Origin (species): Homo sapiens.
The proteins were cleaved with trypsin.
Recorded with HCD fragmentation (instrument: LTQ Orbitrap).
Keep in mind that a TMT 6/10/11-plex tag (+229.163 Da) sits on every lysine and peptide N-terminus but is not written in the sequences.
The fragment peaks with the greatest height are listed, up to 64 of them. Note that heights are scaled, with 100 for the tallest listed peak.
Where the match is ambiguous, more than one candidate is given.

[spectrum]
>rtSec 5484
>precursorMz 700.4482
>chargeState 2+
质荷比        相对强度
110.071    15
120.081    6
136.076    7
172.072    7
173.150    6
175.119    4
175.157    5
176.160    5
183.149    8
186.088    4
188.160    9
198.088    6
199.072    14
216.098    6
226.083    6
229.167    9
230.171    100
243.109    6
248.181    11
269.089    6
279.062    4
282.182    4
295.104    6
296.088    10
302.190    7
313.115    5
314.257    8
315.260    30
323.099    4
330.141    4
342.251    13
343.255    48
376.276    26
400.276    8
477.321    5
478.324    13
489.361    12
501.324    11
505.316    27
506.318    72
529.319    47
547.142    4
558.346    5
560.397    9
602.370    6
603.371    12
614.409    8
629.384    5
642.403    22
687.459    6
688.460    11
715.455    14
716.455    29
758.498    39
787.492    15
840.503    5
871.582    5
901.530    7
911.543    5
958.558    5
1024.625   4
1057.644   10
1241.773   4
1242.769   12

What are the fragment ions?
y1 +K 376.276; y2 +L 489.361; y3 +A 560.397; y5 +PT 758.498; y6 +L 871.582; y8 +GE 1057.644; b1 +I 343.255; b2 +G 400.276; b3 +E 529.319; b4 +L 642.403; b6 +PT 840.503; b7 +A 911.543; b8 +L 1024.625; a1 315.260; a3 501.324; a4 614.409; whole tag 230.171

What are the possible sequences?
IGELPTALK
Reliability: secure
Close rivals: none

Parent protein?
Cytoskeleton-associated protein 5 (CKAP5, Q14008), residues 898 to 906.

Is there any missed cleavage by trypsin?
It has none.

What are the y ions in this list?
y1, y2, y3, y5, y6 and y8.

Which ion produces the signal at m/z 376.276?
The signal at m/z 376.276 is annotated y1: the last residue (K), charge 1+.